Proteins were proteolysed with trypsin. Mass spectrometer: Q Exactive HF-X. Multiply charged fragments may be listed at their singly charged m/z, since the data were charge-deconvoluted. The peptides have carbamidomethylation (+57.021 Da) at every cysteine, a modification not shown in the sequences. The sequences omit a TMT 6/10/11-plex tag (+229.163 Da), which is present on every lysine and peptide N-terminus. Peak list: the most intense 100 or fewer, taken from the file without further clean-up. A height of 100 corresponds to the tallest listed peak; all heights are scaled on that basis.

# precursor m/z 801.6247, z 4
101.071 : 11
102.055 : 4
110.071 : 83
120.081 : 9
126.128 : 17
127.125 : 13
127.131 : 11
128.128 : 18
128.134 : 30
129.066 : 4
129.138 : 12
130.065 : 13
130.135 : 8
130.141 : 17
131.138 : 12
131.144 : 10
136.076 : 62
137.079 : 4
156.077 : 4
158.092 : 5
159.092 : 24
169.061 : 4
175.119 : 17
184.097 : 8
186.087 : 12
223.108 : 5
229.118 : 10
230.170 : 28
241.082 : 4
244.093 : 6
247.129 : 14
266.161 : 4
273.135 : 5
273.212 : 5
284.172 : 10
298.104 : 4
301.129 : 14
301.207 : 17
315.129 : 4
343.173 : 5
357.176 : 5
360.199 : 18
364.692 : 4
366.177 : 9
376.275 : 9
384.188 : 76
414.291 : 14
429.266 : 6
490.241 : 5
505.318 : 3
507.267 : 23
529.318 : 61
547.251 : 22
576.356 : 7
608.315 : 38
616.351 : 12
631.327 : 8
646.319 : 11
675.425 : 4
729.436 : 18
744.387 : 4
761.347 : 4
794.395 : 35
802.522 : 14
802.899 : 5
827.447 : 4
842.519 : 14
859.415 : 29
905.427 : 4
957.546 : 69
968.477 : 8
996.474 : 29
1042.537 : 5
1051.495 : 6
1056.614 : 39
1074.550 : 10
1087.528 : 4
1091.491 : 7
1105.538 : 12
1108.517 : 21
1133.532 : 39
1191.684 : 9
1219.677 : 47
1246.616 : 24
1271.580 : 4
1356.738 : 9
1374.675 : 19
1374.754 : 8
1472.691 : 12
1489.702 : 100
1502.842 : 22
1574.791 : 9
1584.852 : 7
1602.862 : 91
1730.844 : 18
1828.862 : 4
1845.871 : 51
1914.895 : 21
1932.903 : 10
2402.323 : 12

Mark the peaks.
y1 = 175.12, y3 = 360.20, y4 = 507.27, y5 = 608.32, y6 = 794.40, y8 = 1051.50, y9 = 1108.52, y10 = 1271.58, b1 = 301.21, b2 = 429.27, b4 = 744.39, b5 = 859.42, b6 = 996.47, b7 = 1133.53, b8 = 1246.62, b9 = 1374.68, b10 = 1489.70, b12 = 1730.84, b13 = 1845.87, b14 = 1932.90, y1-NH3 = 158.09, y3-NH3 = 343.17, y4-NH3 = 490.24, y7-H2O = 905.43, y9-NH3 = 1091.49, b14-H2O = 1914.90, a1 = 273.21, a6 = 968.48, a7 = 1105.54, int GQ = 186.09, int DL = 229.12, int QD = 244.09, int GQE = 315.13, int LQD = 357.18, imm(Q) = 101.07, imm(E) = 102.06, imm(H) = 110.07, imm(F) = 120.08, imm(Y) = 136.08, imm(W) = 159.09, tag ion = 230.17, reporter ion = 126.13, reporter ion = 127.13, reporter ion = 127.13, reporter ion = 128.13, reporter ion = 128.13, reporter ion = 129.14, reporter ion = 130.14, reporter ion = 130.14, reporter ion = 131.14, reporter ion = 131.14, imm(Y) isotope = 137.08

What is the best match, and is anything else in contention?
AQWEDHHLQDLQDSYGQEWTFGQR
Posterior probability: 0.99

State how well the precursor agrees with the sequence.
The m/z calculates to 801.6247, so the error is 0.0 ppm.

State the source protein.
Potassium-transporting ATPase alpha chain 1 (ATP4A, P20648), residues 899 to 922.